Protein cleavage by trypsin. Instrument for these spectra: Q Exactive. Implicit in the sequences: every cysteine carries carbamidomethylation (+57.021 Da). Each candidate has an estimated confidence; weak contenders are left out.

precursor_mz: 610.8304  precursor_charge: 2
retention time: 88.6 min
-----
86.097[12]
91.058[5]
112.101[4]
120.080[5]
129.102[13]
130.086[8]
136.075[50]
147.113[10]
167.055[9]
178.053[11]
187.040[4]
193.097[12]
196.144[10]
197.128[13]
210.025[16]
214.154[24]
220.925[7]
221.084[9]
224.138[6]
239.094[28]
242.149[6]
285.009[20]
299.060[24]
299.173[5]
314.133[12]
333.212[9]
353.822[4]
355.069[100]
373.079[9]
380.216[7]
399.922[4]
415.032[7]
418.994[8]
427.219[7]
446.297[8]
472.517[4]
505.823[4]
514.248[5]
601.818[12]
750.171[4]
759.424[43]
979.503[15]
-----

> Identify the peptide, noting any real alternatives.
QLGYPTDISVK
P(correct): 0.99

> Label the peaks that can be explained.
86.097 [L/I immonium], 129.102 [y1-H2O], 130.086 [y1-NH3], 136.075 [Y immonium], 147.113 [y1], 214.154 [a2], 224.138 [b2-H2O], 242.149 [b2], 299.173 [b3], 314.133 [PTD internal], 333.212 [y3], 380.216 [y7 2+], 427.219 [PTDI internal], 446.297 [y4], 514.248 [PTDIS internal], 601.818 [precursor-H2O 2+], 759.424 [y7], 979.503 [y9]